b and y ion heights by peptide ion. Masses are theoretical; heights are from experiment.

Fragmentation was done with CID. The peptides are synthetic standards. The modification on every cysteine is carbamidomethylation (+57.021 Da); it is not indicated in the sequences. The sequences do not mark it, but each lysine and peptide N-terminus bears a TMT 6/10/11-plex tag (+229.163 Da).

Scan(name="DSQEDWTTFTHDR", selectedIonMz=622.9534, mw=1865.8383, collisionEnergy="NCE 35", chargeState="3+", moz=[175.119, 264.630, 290.146, 338.164, 345.197, 388.688, 427.205, 432.229, 439.212, 528.253, 532.251, 560.288, 589.765, 654.286, 675.321, 689.330, 718.315, 761.831, 776.369, 789.357, 804.357, 846.871, 877.416, 990.437, 1063.496, 1091.484, 1178.522, 1192.532, 1339.600, 1440.648], ab=[2.0, 2.0, 6.0, 5.0, 7.0, 13.0, 20.0, 5.0, 10.0, 46.0, 37.0, 20.0, 26.0, 3.0, 48.0, 26.0, 2.0, 5.0, 69.0, 6.0, 100.0, 38.0, 44.0, 23.0, 5.0, 12.0, 1.0, 4.0, 2.0, 1.0], ann=["y1", "y4^2", "y2", "y5^2", "b1", "y6^2", "y3", "b2", "y7^2", "y4", "y8^2", "b3", "y9^2", "y10^2", "y5", "b4", "y11^2", "y12^2", "y6", "b11^2", "b5", "b12^2", "y7", "b6", "y8", "b7", "y9", "b8", "b9", "b10"])

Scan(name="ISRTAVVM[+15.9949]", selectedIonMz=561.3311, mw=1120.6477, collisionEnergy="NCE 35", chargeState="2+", moz=[166.053, 265.122, 343.254, 344.221, 364.190, 379.740, 429.274, 430.286, 435.227, 478.808, 536.275, 586.387, 687.435, 758.472, 779.408, 857.541, 956.609], ab=[5.0, 8.0, 5.0, 4.0, 1.0, 6.0, 23.0, 7.0, 4.0, 100.0, 3.0, 2.0, 1.0, 34.0, 9.0, 13.0, 13.0], ann=["y1", "y2", "b1", "b4^2", "y3", "b5^2", "b6^2", "b2", "y4", "b7^2", "y5", "b3", "b4", "b5", "y7", "b6", "b7"])

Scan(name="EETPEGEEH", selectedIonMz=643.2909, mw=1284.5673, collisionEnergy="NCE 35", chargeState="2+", moz=[285.119, 359.213, 414.162, 471.183, 488.255, 589.303, 600.226, 697.279, 798.326, 815.398, 872.420, 927.369, 1001.462, 1130.505], ab=[10.0, 6.0, 2.0, 24.0, 17.0, 35.0, 2.0, 16.0, 9.0, 48.0, 13.0, 2.0, 58.0, 100.0], ann=["y2", "b1", "y3", "y4", "b2", "b3", "y5", "y6", "y7", "b5", "b6", "y8", "b7", "b8"])

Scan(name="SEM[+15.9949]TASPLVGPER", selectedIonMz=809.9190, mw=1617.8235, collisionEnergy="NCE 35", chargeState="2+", moz=[446.245, 458.236, 765.365, 767.441, 925.510, 1161.602, 1173.593], ab=[50.0, 100.0, 50.0, 100.0, 50.0, 100.0, 50.0], ann=["b2", "y4", "b5", "y7", "y9", "b9", "y11"])

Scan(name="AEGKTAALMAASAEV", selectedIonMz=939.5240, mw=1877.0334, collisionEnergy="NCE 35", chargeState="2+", moz=[430.250, 544.329, 600.871, 666.391, 701.910, 737.429, 780.945, 816.463, 844.529, 862.434, 880.984, 1016.614, 1087.651, 1200.735, 1331.776, 1402.813, 1448.798, 1473.850], ab=[3.0, 12.0, 19.0, 34.0, 57.0, 60.0, 26.0, 13.0, 3.0, 2.0, 100.0, 3.0, 6.0, 7.0, 5.0, 3.0, 2.0, 2.0], ann=["b2", "b7^2", "b8^2", "b9^2", "b10^2", "b11^2", "b12^2", "b13^2", "b4", "y9", "b14^2", "b6", "b7", "b8", "b9", "b10", "y13", "b11"])

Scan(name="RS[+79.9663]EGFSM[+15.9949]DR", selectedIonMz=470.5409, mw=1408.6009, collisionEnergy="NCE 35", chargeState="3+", moz=[175.119, 193.639, 277.138, 290.146, 336.145, 341.660, 370.171, 386.271, 429.177, 437.181, 443.705, 487.221, 524.213, 560.738, 618.252, 671.282, 728.303, 857.346], ab=[16.0, 7.0, 18.0, 2.0, 1.0, 6.0, 17.0, 2.0, 3.0, 11.0, 100.0, 2.0, 17.0, 4.0, 37.0, 9.0, 11.0, 7.0], ann=["y1", "b1^2", "b2^2", "y2", "y5^2", "b3^2", "b4^2", "b1", "y7^2", "y3", "b5^2", "b6^2", "y4", "b7^2", "b8^2", "y5", "y6", "y7"])

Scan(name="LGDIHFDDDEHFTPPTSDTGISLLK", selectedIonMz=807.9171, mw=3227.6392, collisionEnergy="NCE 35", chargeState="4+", moz=[376.276, 489.360, 515.303, 602.444, 629.301, 655.978, 689.476, 729.424, 757.013, 762.352, 765.446, 779.948, 790.696, 809.703, 835.886, 847.397, 859.581, 876.408, 886.410, 905.455, 914.103, 943.798, 951.798, 1135.016, 1214.051], ab=[30.8, 66.7, 5.1, 15.4, 2.6, 2.6, 30.8, 5.1, 5.1, 2.6, 2.6, 5.1, 7.7, 10.3, 5.1, 82.0, 2.6, 41.0, 30.8, 7.7, 51.3, 2.6, 100.0, 2.6, 7.7], ann=["y1", "y2", "b3", "y3", "b9^2", "b15^3", "y4", "y12^2", "b18^3", "b11^2", "b5", "y13^2", "b19^3", "b20^3", "b12^2", "b21^3", "y6", "b22^3", "b13^2", "y22^3", "b23^3", "y23^3", "b24^3", "b18^2", "b20^2"])

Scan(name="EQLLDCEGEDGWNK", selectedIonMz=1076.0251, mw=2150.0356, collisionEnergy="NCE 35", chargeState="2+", moz=[359.213, 376.276, 487.271, 490.319, 600.355, 676.398, 713.440, 733.419, 828.466, 848.446, 977.489, 988.497, 1034.510, 1117.540, 1163.553, 1174.561, 1303.604, 1323.584, 1418.631, 1438.611, 1475.652, 1551.695, 1661.731, 1664.779, 1775.774, 1792.837], ab=[9.0, 8.0, 20.0, 11.0, 22.0, 4.0, 22.0, 100.0, 95.0, 16.0, 3.0, 8.0, 30.0, 20.0, 6.0, 4.0, 13.0, 55.0, 73.0, 22.0, 3.0, 11.0, 5.0, 5.0, 10.0, 3.0], ann=["b1", "y1", "b2", "y2", "b3", "y3", "b4", "y4", "b5", "y5", "y6", "b6", "y7", "b7", "y8", "b8", "b9", "y9", "b10", "y10", "b11", "y11", "b12", "y12", "b13", "y13"])

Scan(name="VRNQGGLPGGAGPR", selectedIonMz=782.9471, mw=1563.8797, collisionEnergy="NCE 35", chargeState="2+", moz=[272.172, 329.239, 400.230, 457.252, 477.788, 485.340, 514.273, 526.314, 540.781, 554.825, 583.336, 599.383, 611.326, 618.854, 647.365, 695.891, 724.410, 727.441, 838.453, 841.484, 954.568, 966.512, 1051.621, 1080.554, 1108.642, 1165.664, 1236.701, 1293.723, 1390.775], ab=[5.9, 26.5, 5.9, 17.7, 5.9, 23.5, 5.9, 5.9, 2.9, 11.8, 38.2, 20.6, 70.6, 35.3, 50.0, 55.9, 14.7, 20.6, 47.1, 23.5, 100.0, 32.3, 5.9, 82.4, 17.7, 14.7, 29.4, 32.3, 44.1], ann=["y2", "b1", "y4", "y5", "b7^2", "b2", "y6", "b8^2", "y12^2", "b9^2", "b10^2", "b3", "y7", "b11^2", "b12^2", "b13^2", "y8", "b4", "y10", "b6", "b7", "y11", "b8", "y12", "b9", "b10", "b11", "b12", "b13"])

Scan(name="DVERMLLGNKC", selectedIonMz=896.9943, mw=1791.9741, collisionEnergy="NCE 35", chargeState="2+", moz=[345.197, 444.266, 536.306, 543.813, 572.323, 573.308, 610.844, 629.345, 650.349, 675.365, 707.371, 724.899, 729.409, 807.974, 820.455, 933.539, 973.534, 1064.579, 1086.618, 1143.639, 1220.681, 1257.682, 1349.723, 1448.792], ab=[11.0, 4.0, 6.0, 1.0, 2.0, 9.0, 22.0, 3.0, 6.0, 2.0, 26.0, 100.0, 10.0, 36.0, 23.0, 11.0, 10.0, 17.0, 12.0, 6.0, 9.0, 7.0, 2.0, 7.0], ann=["b1", "b2", "y2", "b7^2", "b8^2", "b3", "y8^2", "b9^2", "y3", "y9^2", "y4", "y10^2", "b4", "b10^2", "y5", "y6", "b6", "y7", "b7", "b8", "y8", "b9", "y9", "y10"])

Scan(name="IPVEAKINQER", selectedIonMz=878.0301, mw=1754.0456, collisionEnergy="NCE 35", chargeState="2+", moz=[343.254, 440.307, 539.375, 544.325, 546.263, 659.347, 668.418, 706.907, 726.453, 739.455, 790.974, 1016.605, 1087.642, 1096.713, 1209.797, 1216.685, 1315.753, 1412.806, 1580.941], ab=[26.0, 1.0, 1.0, 4.0, 1.0, 3.0, 8.0, 61.0, 1.0, 1.0, 5.0, 3.0, 10.0, 1.0, 2.0, 3.0, 1.0, 100.0, 6.0], ann=["b1", "b2", "b3", "y7^2", "y4", "y5", "b4", "y10^2", "b9^2", "b5", "b10^2", "y6", "y7", "b6", "b7", "y8", "y9", "y10", "b10"])

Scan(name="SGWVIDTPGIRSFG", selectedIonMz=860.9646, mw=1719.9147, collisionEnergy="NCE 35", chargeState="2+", moz=[317.202, 374.224, 466.241, 560.303, 636.346, 659.371, 706.398, 733.399, 749.914, 772.456, 823.449, 834.447, 887.482, 949.474, 988.530, 1062.558, 1142.604, 1161.626, 1255.688, 1347.706, 1404.727], ab=[2.0, 3.0, 2.0, 11.0, 2.0, 14.0, 8.0, 11.0, 3.0, 12.0, 9.0, 100.0, 98.0, 6.0, 9.0, 6.0, 2.0, 6.0, 2.0, 2.0, 3.0], ann=["b1", "b2", "y4", "b3", "y6", "b4", "b11^2", "y7", "b12^2", "b5", "b13^2", "y8", "b6", "y9", "b7", "y10", "b9", "y11", "b10", "y12", "y13"])

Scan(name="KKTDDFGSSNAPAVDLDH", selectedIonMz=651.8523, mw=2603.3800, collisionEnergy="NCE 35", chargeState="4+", moz=[271.104, 383.690, 384.188, 387.592, 419.209, 425.934, 493.964, 499.215, 523.370, 551.985, 580.884, 590.000, 598.283, 613.679, 638.397, 669.320, 702.731, 711.932, 741.074, 766.373, 778.768, 783.958, 817.111, 827.474, 837.410, 884.496, 920.014, 951.453, 1004.059, 1329.607], ab=[1.0, 9.0, 7.0, 7.0, 1.0, 16.0, 1.0, 3.0, 3.0, 6.0, 7.0, 49.0, 7.0, 100.0, 4.0, 9.0, 3.0, 1.0, 13.0, 31.0, 2.0, 3.0, 12.0, 3.0, 3.0, 14.0, 36.0, 1.0, 2.0, 1.0], ann=["y2", "y7^2", "y3", "b4^3", "y8^2", "b5^3", "b7^3", "y4", "b3^2", "b9^3", "b4^2", "b10^3", "y5", "b11^3", "b5^2", "y6", "b14^3", "b6^2", "b15^3", "y7", "b16^3", "b8^2", "b17^3", "b9^2", "y8", "b10^2", "b11^2", "y9", "b13^2", "y13"])

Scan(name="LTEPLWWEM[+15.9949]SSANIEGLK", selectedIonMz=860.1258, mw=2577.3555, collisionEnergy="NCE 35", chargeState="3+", moz=[338.216, 343.254, 376.276, 444.302, 451.779, 487.298, 489.360, 530.814, 546.381, 573.345, 574.330, 647.847, 670.397, 675.424, 712.369, 783.481, 788.508, 805.408, 898.448, 902.551, 954.990, 969.561, 973.588, 1003.516, 1060.620, 1068.038, 1118.562, 1147.652, 1155.640, 1284.683, 1431.718, 1518.750, 1676.819], ab=[10.6, 12.8, 76.6, 8.5, 2.1, 4.3, 21.3, 6.4, 57.5, 34.1, 10.6, 6.4, 6.4, 100.0, 14.9, 42.5, 34.1, 25.5, 12.8, 48.9, 8.5, 76.6, 19.2, 2.1, 10.6, 6.4, 8.5, 10.6, 25.5, 12.8, 4.3, 4.3, 2.1], ann=["y4^2", "b1", "y1", "b2", "y6^2", "y7^2", "y2", "y8^2", "y3", "b3", "y9^2", "y10^2", "b4", "y4", "y11^2", "b5", "y5", "y12^2", "y13^2", "y6", "y14^2", "b6", "y7", "y15^2", "y8", "y16^2", "y17^2", "y9", "b7", "b8", "b9", "b10", "b12"])